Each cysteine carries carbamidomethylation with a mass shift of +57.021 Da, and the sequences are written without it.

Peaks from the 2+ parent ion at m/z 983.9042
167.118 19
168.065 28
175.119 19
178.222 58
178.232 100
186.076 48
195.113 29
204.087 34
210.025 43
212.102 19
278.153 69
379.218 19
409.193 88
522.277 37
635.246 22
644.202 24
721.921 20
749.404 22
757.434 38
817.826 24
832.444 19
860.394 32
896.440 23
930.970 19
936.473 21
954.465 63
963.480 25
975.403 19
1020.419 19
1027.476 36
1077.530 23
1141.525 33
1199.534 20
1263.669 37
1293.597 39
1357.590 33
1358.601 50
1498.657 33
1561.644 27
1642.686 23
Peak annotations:
278.153: y2 +MK
749.404: y6
896.440: y7 +M[Oxidation]
1027.476: y8 +M
1141.525: y9 +N
1357.590: y11 +SE
1561.644: y13 +GM[Oxidation]
832.444: y7-64
963.480: y8-64
1077.530: y9-64
1293.597: y11-64
975.403: precursor-17(2+)
1358.601: y11 isotope
Sequence: GSSSSGM[Oxidation]SENMM[Oxidation]NMLLMK, probability 80%; alternatively GSSSSGM[Oxidation]SENMMNM[Oxidation]LLMK, probability 5%
Neutral mass: 1965.794 Da

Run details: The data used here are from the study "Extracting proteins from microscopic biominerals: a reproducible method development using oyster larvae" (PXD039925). The analysed material came from Magallana hongkongensis. Sample details: material: larval shell; time: larva. Digestion enzyme: trypsin. The measurements used Orbitrap Fusion Lumos as the mass spectrometer and HCD for fragmentation.